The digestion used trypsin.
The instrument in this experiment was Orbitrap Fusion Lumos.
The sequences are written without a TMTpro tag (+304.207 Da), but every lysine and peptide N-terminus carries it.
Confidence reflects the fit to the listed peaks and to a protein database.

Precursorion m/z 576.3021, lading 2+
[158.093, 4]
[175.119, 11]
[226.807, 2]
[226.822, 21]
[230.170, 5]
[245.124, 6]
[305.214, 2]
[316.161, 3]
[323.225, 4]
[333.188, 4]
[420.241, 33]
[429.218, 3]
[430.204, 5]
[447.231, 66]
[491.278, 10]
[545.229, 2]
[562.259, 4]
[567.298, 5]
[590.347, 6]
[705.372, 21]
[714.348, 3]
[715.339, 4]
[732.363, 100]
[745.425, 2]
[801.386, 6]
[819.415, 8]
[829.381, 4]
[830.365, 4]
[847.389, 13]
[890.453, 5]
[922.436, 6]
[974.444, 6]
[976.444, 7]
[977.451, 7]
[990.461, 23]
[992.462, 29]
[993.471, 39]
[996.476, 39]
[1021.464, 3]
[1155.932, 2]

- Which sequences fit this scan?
  N(+0.98)AVDNASR - 99%

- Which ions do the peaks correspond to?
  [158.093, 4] y1-NH3
[175.119, 11] y1
[226.807, 2] ?
[226.822, 21] ?
[230.170, 5] ?
[245.124, 6] y2-NH3
[305.214, 2] tag ion
[316.161, 3] y3-NH3
[323.225, 4] ?
[333.188, 4] y3
[420.241, 33] b1
[429.218, 3] y4-H2O
[430.204, 5] y4-NH3
[447.231, 66] y4
[491.278, 10] b2
[545.229, 2] y5-NH3
[562.259, 4] y5
[567.298, 5] precursor-H2O(2+)
[590.347, 6] b3
[705.372, 21] b4
[714.348, 3] y7-H2O
[715.339, 4] y7-NH3
[732.363, 100] y7
[745.425, 2] ?
[801.386, 6] ?
[819.415, 8] b5
[829.381, 4] ?
[830.365, 4] ?
[847.389, 13] ?
[890.453, 5] b6
[922.436, 6] ?
[974.444, 6] ?
[976.444, 7] ?
[977.451, 7] ?
[990.461, 23] ?
[992.462, 29] ?
[993.471, 39] ?
[996.476, 39] ?
[1021.464, 3] ?
[1155.932, 2] ?

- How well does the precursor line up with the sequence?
  The deviation from the calculated m/z of 576.3024 is -0.6 ppm.

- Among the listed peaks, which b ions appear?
  b1, b2, b3, b4, b5 and b6.